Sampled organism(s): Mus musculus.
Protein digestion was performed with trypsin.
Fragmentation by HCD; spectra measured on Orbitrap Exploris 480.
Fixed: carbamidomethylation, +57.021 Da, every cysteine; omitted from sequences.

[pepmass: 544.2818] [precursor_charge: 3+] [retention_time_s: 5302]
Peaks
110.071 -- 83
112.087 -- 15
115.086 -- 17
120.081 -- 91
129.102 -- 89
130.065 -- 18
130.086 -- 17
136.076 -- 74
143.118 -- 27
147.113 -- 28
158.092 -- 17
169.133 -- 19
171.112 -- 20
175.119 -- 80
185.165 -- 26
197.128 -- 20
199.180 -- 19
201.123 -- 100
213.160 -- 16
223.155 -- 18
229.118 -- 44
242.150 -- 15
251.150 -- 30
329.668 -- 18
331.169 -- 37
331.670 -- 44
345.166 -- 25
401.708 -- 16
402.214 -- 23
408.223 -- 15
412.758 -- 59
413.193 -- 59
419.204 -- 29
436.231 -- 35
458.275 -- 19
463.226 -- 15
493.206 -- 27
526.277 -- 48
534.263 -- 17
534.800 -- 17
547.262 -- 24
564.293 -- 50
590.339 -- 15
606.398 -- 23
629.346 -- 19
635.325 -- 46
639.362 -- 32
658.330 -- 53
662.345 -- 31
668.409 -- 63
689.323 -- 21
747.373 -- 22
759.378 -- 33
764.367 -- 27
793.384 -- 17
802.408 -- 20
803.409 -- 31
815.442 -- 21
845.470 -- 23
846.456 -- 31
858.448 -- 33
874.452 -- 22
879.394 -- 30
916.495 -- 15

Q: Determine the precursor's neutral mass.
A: Result 1629.824 Da; calc: (m/z − 1.00728) × 3.

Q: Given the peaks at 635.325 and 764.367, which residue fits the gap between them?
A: The gap amounts to 129.042; the matching residue is glutamate (E) at residue mass 129.043.

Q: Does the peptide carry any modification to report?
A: The answer is no.

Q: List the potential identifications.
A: FQHIIIDEAQNFR
Confidence in the match: almost certain

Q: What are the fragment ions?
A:
ion	m/z
immonium H	110.071
immonium R-17	112.087
immonium F	120.081
y1-17	158.092
y1	175.119
b3	413.193
y3-17	419.204
y3	436.231
b4	526.277
y4-17	547.262
y4	564.293
y5	635.325
b5	639.362
y6	764.367
y7	879.394

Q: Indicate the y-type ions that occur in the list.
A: y1, y3, y4, y5, y6 and y7.

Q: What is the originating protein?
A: Schlafen family member 9 (Slfn9, B1ARD6), residues 664 to 676 (not unique: other genes encoding it, 2).

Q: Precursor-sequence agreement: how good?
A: Expected m/z 544.2827; deviation -1.7 ppm.

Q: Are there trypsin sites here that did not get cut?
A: No.